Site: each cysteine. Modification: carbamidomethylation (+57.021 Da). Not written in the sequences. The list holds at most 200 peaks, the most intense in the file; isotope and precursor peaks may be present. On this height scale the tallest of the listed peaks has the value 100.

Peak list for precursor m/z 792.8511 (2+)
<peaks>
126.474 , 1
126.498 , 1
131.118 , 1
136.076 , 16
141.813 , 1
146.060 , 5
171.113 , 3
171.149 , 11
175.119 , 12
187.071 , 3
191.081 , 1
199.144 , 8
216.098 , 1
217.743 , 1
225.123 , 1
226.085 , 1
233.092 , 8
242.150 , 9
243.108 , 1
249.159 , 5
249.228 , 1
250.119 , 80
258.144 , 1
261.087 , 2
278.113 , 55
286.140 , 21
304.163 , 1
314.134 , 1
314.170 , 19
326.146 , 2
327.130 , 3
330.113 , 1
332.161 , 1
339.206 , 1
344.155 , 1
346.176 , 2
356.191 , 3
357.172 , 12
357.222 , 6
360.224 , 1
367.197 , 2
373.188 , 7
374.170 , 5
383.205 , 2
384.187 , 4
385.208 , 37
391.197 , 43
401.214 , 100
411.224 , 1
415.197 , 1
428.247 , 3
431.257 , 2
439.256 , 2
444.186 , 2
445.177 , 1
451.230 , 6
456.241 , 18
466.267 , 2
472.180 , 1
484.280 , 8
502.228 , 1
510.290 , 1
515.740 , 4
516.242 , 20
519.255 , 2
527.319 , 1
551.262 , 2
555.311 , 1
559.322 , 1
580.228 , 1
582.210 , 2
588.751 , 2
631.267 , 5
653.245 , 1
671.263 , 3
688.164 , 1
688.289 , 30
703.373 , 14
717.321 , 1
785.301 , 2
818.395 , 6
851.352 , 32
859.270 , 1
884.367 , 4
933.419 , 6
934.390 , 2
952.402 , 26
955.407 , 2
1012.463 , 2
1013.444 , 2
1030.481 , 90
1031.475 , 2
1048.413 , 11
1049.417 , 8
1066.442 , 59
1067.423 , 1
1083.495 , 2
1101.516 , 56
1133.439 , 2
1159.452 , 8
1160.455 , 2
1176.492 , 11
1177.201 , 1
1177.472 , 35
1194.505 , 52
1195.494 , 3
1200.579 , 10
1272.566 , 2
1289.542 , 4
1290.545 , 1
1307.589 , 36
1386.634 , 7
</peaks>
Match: NYIQNTYGDDPER
Confidence in the match: 99%
Modifications: none
Theoretical neutral mass: 1583.6852 Da
Intensity explained: 58%
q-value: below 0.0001
Protein: BRO domain-containing protein 1 (SMACR_01835, A0A8S9A5V3)
Protein's organism: Sordaria macrospora
Measured neutral mass: 1583.688 Da
Marked peaks:
* 401.214 = y3
* 250.119 = a2
* 1066.442 = y9
* 278.113 = b2
* 1194.505 = y10
* 391.197 = b3
* 1307.589 = y11
* 1177.472 = y10-NH3
* 851.352 = y7
* 688.289 = y6
* 952.402 = y8
* 516.242 = y4
* 136.076 = imm(Y)
* 175.119 = y1
* 1176.492 = y10-H2O
* 242.150 = int IQ
* 373.188 = b3-H2O
* 631.267 = y5
* 374.170 = b3-NH3
* 384.187 = y3-NH3
* 671.263 = y6-NH3
* 356.191 = int IQN
* 326.146 = int QNT-H2O
* 261.087 = b2-NH3
* 934.390 = y8-H2O
* 383.205 = y3-H2O
* 588.751 = y10-H2O(2+)
* 519.255 = b4
* 216.098 = int NT
* 502.228 = b4-NH3
* 344.155 = int QNT
* 304.163 = y2
* 717.321 = b6-NH3
* 243.108 = int QN

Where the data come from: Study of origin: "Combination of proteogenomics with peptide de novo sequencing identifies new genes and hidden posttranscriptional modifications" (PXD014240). The sample material stems from Sordaria macrospora. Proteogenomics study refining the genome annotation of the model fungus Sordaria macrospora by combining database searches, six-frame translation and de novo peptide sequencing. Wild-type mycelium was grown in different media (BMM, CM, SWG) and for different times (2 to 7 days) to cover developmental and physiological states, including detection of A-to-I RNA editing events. Conditions of this sample: strain: R19027 (wild type); genotype: wild type; genome: PRJNA391581; material: mycelium; time: 7 days; medium: BMM liquid medium; method: trypsin digestion, pH 8. Digestion: trypsin.